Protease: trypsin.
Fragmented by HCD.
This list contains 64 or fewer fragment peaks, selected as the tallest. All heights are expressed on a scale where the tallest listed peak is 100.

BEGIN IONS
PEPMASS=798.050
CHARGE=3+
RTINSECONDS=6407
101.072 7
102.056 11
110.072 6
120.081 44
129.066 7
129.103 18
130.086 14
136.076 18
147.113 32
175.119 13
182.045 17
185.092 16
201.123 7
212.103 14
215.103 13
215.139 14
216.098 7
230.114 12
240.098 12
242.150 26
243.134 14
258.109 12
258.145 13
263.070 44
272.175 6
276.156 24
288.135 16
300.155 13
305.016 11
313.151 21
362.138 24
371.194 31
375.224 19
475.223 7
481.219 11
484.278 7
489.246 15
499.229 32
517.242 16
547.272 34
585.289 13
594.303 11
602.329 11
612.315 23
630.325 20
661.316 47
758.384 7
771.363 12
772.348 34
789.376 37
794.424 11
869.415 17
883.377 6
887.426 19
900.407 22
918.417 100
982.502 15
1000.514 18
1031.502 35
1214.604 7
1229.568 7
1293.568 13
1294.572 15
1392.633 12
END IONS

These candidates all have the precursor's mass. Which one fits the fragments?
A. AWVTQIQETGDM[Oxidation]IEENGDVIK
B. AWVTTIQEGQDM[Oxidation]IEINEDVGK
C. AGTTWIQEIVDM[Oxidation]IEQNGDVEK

Option C, AGTTWIQEIVDM[Oxidation]IEQNGDVEK. Matched b and y ions: 2 for A, 4 for B and 18 for C.

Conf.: secure
Annotated peaks:
y8	918.417
y6	661.316
internal-DM[Oxidation]	263.070
y7	789.376
y9	1031.502
y5	547.272
y7-NH3	772.348
y1	147.113
b5-H2O	499.229
internal-IQE	371.194
internal-IQ	242.150
internal-VDM[Oxidation]	362.138
y2	276.156
b6-H2O	612.315
y8-H2O	900.407
b4-H2O	313.151
b6	630.325
y3	375.224
b8	887.426
b9	1000.514
y1-H2O	129.103
b8-H2O	869.415
b5	517.242
internal-TW	288.135
b9-H2O	982.502
y11 M+1	1294.572
a5	489.246
internal-EI	243.134
y1-NH3	130.086
internal-EI-CO	215.139
b3-H2O	212.103
internal-VD	215.103
y11	1293.568
y2-H2O	258.145
internal-QE-H2O	240.098
y7-H2O	771.363
y12	1392.633
b3	230.114
internal-QE	258.109
a6	602.329
Imm-E	102.056
a2	101.072
b11	1214.604
b2	129.066
internal-IQEI	484.278
internal-IVDM[Oxidation]	475.223
b7	758.384
y11-CH4SO	1229.568